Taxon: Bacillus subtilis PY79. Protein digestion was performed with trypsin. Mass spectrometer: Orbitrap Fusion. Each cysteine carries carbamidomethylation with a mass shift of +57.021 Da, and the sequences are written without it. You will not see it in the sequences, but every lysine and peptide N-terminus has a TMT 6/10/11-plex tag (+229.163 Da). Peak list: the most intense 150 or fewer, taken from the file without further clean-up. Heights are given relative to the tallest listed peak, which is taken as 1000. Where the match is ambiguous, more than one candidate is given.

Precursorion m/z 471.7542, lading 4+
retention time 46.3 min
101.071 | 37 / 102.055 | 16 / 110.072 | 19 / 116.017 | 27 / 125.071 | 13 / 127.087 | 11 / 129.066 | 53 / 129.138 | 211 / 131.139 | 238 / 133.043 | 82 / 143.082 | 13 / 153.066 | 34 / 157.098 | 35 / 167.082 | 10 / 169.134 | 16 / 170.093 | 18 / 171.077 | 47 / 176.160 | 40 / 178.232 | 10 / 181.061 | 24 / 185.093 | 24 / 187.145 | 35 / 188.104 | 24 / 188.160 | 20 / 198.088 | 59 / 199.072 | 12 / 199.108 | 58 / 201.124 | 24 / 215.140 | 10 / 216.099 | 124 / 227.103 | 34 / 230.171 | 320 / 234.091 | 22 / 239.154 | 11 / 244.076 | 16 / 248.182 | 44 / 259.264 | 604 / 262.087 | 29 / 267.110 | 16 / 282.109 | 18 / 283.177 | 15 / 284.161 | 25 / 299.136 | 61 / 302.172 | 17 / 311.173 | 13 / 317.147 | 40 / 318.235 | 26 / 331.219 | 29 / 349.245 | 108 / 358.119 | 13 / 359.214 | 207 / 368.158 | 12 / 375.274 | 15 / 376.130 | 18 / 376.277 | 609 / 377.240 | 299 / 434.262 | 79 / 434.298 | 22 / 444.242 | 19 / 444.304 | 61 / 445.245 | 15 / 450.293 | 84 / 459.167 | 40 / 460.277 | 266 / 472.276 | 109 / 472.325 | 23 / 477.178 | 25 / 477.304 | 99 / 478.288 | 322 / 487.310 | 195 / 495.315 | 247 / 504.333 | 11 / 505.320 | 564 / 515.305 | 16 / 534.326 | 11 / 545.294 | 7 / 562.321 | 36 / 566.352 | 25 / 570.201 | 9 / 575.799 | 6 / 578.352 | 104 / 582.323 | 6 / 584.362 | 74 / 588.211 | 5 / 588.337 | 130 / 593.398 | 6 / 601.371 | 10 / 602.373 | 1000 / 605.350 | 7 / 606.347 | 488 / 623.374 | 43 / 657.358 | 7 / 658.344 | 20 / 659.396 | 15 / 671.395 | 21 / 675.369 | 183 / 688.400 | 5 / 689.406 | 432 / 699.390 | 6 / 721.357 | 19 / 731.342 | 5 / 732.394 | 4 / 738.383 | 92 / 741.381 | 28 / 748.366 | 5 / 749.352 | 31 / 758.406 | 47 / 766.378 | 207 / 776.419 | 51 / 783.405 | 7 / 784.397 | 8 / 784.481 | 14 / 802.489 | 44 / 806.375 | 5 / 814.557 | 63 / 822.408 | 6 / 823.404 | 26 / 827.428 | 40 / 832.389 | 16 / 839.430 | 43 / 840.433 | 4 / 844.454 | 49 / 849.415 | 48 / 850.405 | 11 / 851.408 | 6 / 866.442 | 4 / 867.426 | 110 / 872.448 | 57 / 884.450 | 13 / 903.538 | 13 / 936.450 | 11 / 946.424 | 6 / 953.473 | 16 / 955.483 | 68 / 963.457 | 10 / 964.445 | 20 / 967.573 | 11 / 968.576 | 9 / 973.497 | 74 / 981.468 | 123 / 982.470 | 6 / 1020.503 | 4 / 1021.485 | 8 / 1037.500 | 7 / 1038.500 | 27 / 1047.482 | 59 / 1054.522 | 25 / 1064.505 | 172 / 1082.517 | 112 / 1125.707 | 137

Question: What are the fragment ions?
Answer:
376.277  y1
505.320  y2
602.373  y3
689.406  y4
802.489  y5
903.538  y6
377.240  b1
478.288  b2
606.347  b3
766.378  b4
867.426  b5
981.468  b6
1082.517  b7
487.310  y2-H2O
584.362  y3-H2O
671.395  y4-H2O
784.481  y5-H2O
460.277  b2-H2O
588.337  b3-H2O
748.366  b4-H2O
749.352  b4-NH3
849.415  b5-H2O
850.405  b5-NH3
963.457  b6-H2O
964.445  b6-NH3
1064.505  b7-H2O
349.245  a1
450.293  a2
578.352  a3
738.383  a4
839.430  a5
953.473  a6
1054.522  a7
157.098  int SP-CO
167.082  int SP-H2O
185.093  int SP
187.145  int TI-CO
188.104  int TN-CO
198.088  int TN-H2O
199.108  int PE-CO
201.124  int IS
215.140  int TI
216.099  int TN
227.103  int PE
234.091  int CT-CO
244.076  int CT-H2O
262.087  int CT
284.161  int TIS-H2O
299.136  int TNT-H2O
302.172  int TIS
317.147  int TNT
358.119  int CTN-H2O
376.130  int CTN
477.178  int CTNT
101.071  imm(Q)
102.055  imm(E)
133.043  imm(C(cam))
230.171  whole tag
129.138  reporter ion
131.139  reporter ion
840.433  a5 iso1
851.408  b5-NH3 iso1
982.470  b6 iso1

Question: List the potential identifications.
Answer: FTQCTNTISPEK (secure)

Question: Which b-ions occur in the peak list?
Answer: b1, b2, b3, b4, b5, b6 and b7.

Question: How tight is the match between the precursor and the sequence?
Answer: Calculated m/z 471.7539 implies an error of +0.7 ppm.